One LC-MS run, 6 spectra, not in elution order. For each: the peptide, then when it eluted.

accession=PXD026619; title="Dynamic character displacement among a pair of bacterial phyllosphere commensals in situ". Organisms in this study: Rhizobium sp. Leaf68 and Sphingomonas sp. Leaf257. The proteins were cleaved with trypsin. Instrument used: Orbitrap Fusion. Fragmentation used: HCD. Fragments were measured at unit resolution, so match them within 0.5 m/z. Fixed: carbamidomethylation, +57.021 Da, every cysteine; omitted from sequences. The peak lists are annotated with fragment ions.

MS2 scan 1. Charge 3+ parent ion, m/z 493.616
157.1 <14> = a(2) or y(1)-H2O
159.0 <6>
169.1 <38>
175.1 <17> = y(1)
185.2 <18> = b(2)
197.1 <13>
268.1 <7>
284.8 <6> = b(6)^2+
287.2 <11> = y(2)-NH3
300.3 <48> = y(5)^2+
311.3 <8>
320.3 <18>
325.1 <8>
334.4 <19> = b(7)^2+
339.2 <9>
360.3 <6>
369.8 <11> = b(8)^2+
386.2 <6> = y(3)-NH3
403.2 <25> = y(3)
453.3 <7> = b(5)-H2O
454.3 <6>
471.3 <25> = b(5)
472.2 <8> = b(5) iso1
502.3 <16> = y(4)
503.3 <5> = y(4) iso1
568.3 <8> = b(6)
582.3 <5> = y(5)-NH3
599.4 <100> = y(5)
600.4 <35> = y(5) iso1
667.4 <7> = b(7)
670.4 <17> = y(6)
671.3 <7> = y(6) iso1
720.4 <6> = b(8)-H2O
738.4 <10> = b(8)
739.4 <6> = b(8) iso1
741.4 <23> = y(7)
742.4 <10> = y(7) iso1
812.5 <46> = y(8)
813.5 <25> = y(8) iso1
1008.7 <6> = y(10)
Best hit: LASAQPVAAAPVVER (prob. 99%)
Retention time: 44.7 min

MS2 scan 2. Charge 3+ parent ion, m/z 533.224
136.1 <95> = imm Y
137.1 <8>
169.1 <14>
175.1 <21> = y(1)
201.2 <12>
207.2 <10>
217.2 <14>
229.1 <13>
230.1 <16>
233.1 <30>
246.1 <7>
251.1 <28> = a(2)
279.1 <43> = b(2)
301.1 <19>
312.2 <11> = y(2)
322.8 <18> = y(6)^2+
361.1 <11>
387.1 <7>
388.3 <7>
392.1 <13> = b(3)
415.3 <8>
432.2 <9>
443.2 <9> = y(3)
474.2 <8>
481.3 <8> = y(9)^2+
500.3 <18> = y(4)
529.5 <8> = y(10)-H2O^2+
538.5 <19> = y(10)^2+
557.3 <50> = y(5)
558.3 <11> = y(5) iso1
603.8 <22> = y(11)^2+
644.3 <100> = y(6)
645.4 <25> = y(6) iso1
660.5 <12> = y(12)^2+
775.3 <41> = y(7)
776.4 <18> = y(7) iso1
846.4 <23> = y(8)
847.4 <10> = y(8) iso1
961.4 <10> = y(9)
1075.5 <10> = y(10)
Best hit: YDLMNDAMSGGMHR (prob. 99%)
Retention time: 54.9 min

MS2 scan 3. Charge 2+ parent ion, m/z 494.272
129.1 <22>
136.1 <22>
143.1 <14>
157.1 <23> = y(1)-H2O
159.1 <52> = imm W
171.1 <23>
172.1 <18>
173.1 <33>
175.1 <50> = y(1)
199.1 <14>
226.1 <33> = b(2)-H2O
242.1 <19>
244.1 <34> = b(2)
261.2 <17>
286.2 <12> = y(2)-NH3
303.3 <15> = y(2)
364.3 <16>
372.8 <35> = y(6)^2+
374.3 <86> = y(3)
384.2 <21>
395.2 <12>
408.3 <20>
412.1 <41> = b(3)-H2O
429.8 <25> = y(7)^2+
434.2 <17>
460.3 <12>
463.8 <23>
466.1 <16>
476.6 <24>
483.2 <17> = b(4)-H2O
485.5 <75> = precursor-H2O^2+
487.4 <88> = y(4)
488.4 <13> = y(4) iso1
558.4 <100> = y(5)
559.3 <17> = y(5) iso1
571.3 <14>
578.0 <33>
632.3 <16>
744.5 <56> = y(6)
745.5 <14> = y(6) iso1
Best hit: ENWAIAKR (prob. 99%)
Retention time: 27.4 min

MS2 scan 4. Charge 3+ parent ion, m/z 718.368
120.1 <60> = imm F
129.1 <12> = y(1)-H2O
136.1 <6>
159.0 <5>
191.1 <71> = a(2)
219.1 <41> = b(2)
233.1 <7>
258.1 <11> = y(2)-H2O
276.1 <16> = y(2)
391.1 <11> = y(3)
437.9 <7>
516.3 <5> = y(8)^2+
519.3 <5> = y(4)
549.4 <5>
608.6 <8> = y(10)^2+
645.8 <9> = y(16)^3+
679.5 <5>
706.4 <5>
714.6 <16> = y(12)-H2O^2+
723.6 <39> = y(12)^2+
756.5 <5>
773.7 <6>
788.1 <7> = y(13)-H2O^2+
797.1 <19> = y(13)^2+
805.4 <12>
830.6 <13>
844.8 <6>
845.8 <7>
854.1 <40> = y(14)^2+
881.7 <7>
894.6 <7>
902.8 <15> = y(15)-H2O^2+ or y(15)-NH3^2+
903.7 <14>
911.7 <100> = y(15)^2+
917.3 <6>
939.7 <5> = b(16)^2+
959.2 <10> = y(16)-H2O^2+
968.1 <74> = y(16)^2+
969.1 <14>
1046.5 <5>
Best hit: AFIDNFTEALRNELKDEK (prob. 99%)
Retention time: 99.0 min

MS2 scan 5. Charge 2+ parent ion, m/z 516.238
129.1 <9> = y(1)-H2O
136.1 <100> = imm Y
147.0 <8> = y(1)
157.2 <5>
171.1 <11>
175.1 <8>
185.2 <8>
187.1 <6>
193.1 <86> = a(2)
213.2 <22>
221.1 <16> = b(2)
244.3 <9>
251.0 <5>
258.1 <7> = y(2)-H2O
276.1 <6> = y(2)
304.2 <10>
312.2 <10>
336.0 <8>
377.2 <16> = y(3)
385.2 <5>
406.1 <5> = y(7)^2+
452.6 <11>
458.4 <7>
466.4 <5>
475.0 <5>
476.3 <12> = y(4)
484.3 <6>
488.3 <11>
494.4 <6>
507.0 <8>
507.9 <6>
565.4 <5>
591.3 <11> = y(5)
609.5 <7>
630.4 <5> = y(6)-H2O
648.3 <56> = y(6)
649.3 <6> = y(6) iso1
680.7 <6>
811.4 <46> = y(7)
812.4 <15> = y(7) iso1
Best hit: GYYGDVTEK (prob. 99%)
Retention time: 26.0 min

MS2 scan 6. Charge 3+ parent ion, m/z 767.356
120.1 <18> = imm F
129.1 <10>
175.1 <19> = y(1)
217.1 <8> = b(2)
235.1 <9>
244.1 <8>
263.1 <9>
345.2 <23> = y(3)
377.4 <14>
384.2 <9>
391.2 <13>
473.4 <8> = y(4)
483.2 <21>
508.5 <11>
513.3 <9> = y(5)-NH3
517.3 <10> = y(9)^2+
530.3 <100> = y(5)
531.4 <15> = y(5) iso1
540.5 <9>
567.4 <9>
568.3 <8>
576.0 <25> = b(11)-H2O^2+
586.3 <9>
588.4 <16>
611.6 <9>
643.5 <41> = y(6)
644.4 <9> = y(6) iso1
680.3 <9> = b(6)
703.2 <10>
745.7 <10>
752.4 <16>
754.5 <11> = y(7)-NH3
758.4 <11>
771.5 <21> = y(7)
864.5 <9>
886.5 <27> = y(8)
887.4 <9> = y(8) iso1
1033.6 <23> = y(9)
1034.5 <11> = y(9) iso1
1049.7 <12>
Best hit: TDDNPHGTDQSVFDQIGQGLR (prob. 99%)
Retention time: 69.3 min